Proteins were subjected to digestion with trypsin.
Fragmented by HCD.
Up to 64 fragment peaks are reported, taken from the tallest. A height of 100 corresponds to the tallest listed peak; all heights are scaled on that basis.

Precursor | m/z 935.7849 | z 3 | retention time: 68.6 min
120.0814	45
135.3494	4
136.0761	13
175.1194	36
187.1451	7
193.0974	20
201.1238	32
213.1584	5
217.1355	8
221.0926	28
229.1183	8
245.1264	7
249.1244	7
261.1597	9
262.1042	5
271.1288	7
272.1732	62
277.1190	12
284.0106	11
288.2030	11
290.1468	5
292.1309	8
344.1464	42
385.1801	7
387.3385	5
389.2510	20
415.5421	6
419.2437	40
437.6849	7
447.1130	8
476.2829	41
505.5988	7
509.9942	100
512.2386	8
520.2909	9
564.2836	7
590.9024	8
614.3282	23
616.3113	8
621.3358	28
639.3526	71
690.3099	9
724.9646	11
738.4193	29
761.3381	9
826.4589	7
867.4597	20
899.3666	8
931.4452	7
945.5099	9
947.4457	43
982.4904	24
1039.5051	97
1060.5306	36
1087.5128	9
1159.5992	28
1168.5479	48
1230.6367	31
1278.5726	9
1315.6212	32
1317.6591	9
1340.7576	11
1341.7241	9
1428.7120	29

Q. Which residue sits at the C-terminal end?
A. Arginine (R).

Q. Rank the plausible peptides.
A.
#1 GYAPFSPDENSLVLFEGDEVYSTIR (prob. 99%)

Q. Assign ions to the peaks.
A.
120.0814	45 [imm F]
135.3494	4 [unassigned]
136.0761	13 [imm Y]
175.1194	36 [y(1)]
187.1451	7 [unassigned]
193.0974	20 [a(2)]
201.1238	32 [internal SL]
213.1584	5 [internal LV]
217.1355	8 [unassigned]
221.0926	28 [b(2)]
229.1183	8 [internal EV]
245.1264	7 [unassigned]
249.1244	7 [internal FE-CO]
261.1597	9 [internal LF]
262.1042	5 [unassigned]
271.1288	7 [unassigned]
272.1732	62 [unassigned]
277.1190	12 [internal FE]
284.0106	11 [unassigned]
288.2030	11 [y(2)]
290.1468	5 [unassigned]
292.1309	8 [b(3)]
344.1464	42 [internal DEV]
385.1801	7 [unassigned]
387.3385	5 [unassigned]
389.2510	20 [y(3)]
415.5421	6 [unassigned]
419.2437	40 [unassigned]
437.6849	7 [unassigned]
447.1130	8 [unassigned]
476.2829	41 [y(4)]
505.5988	7 [unassigned]
509.9942	100 [unassigned]
512.2386	8 [unassigned]
520.2909	9 [unassigned]
564.2836	7 [unassigned]
590.9024	8 [unassigned]
614.3282	23 [unassigned]
616.3113	8 [unassigned]
621.3358	28 [y(5)-H2O]
639.3526	71 [y(5)]
690.3099	9 [unassigned]
724.9646	11 [unassigned]
738.4193	29 [y(6)]
761.3381	9 [unassigned]
826.4589	7 [unassigned]
867.4597	20 [y(7)]
899.3666	8 [unassigned]
931.4452	7 [unassigned]
945.5099	9 [unassigned]
947.4457	43 [unassigned]
982.4904	24 [y(8)]
1039.5051	97 [y(9)]
1060.5306	36 [unassigned]
1087.5128	9 [unassigned]
1159.5992	28 [unassigned]
1168.5479	48 [y(10)]
1230.6367	31 [unassigned]
1278.5726	9 [b(12)]
1315.6212	32 [y(11)]
1317.6591	9 [unassigned]
1340.7576	11 [unassigned]
1341.7241	9 [unassigned]
1428.7120	29 [y(12)]

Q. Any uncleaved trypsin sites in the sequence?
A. The peptide contains none.

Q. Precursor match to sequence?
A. Error +5.3 ppm vs. calculated m/z 935.7800.

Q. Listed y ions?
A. y1, y2, y3, y4, y5, y6, y7, y8, y9, y10, y11 and y12.